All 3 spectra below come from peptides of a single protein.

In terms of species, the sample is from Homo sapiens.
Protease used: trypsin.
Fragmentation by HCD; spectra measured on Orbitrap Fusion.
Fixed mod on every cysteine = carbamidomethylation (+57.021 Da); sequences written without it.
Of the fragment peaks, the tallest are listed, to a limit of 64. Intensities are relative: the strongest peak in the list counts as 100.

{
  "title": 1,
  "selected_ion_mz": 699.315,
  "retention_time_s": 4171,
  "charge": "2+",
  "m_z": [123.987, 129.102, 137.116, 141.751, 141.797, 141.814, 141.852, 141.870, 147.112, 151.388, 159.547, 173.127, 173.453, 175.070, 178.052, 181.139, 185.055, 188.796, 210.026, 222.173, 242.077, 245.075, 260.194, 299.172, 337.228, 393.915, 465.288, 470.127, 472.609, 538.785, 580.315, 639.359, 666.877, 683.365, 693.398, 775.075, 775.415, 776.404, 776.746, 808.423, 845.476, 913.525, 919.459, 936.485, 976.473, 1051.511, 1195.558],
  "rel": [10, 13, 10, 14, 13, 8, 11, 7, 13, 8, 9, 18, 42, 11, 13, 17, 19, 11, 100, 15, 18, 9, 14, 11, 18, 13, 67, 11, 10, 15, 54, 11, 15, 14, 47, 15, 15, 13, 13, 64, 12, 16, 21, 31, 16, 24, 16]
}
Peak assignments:
ion	m/z
a2	175.07
y1	181.14
b2-18	185.06
b3-18	242.08
y3	337.23
y5	465.29
y6	580.32
y7	693.40
y8	808.42
y9-17	919.46
y9	936.49
y10	1051.51
y12	1195.56
Candidates: {"DSGSDQDLDGAGVR(+6)": "99%"}

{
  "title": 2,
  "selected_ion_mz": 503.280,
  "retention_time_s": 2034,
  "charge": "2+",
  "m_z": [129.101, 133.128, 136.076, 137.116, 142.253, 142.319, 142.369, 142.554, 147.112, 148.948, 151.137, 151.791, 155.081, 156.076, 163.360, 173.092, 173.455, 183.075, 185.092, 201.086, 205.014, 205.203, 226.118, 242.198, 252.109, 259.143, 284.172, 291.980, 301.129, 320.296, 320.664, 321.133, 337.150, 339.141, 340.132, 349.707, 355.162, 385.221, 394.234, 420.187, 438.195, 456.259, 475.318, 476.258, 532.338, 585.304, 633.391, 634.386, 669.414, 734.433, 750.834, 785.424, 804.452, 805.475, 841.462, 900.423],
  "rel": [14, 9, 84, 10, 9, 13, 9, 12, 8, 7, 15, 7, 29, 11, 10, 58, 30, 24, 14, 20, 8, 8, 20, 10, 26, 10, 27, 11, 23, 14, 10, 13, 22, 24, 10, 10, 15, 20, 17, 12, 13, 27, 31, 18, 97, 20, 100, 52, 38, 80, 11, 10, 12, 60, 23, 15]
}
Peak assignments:
ion	m/z
y1-18	133.13
y1	151.14
a2	173.09
b2-18	183.08
b2	201.09
b4-18	355.16
y8-18(2+)	394.23
y4	475.32
y5	532.34
y6	633.39
y7	734.43
y8	805.48
Candidates: {"EAATTGPQVK(+4)": "99%"}

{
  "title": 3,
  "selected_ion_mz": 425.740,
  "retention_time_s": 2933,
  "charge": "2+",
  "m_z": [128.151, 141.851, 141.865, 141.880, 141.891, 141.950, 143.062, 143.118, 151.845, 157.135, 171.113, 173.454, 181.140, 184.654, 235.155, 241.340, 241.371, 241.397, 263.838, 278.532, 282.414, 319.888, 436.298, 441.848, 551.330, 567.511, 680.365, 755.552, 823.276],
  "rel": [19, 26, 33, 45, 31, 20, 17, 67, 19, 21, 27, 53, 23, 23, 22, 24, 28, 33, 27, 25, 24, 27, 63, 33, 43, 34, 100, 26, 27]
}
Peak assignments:
ion	m/z
a2	143.12
b2	171.11
y1	181.14
y4	436.30
y5	551.33
y6	680.37
Candidates: {"AVEDAIAR(+6)": "99%"}

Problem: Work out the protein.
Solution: Zinc finger CCCH domain-containing protein 18 (ZC3H18, Q86VM9).

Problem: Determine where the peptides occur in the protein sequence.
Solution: DSGSDQDLDGAGVR (31-44), EAATTGPQVK (501-510), AVEDAIAR (937-944).

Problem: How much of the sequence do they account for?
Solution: 32 of the 953 residues, or 3%.